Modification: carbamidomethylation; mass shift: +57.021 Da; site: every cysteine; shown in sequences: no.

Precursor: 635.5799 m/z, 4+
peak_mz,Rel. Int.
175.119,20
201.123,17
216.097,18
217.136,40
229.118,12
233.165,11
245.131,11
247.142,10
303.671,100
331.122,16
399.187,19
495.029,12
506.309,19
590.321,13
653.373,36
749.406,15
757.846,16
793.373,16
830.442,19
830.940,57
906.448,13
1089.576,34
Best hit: TNDLVFLQFDKEGIEHFAFLR
Confidence: fairly high, 90%
Close rivals: none
Modified residues: none
Molecular formula: C119H175N29O33
Calculated monoisotopic mass: 2538.2907 Da
Precursor error: -0.1 ppm
Bond coverage: 6 of 20
Protein match: Nucleoid-associated protein (IGS65_002840, A0AAX1K402)
Position in protein: 92-112
Protein's organism: Streptococcus mutans
Stretches of unproven order: T1-N2, L4-E12, G13-H16, A18-L20
Marked peaks: 175.119 y1; 216.097 b2; 331.122 b3; 506.309 y4; 653.373 y5; 1089.576 y9

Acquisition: The sample material stems from Streptococcus mutans serotype C. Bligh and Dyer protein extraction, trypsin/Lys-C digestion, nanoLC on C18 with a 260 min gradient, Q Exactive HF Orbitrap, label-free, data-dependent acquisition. Recorded for this sample: material: cytoplasmic membrane; medium: Terleckyj defined medium; genotype: wild type. Proteolytic enzyme: trypsin. Note that the instrument was Q Exactive HF.